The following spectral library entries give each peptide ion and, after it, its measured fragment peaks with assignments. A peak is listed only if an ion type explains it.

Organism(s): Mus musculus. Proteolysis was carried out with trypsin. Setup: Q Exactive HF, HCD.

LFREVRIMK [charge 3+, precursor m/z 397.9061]
104.053 42 imm M
120.081 31 imm F
129.102 83 y1-H2O
130.086 72 y1-NH3
147.113 67 y1
233.164 10 a2
323.707 25 y5(2+)
401.239 100 b6(2+)
457.781 31 b7(2+)
523.302 31 b8(2+)
530.808 20 y8-H2O(2+)
531.301 58 y8-NH3(2+)
539.813 48 y8(2+)
546.304 19 b4
Reliability: 99%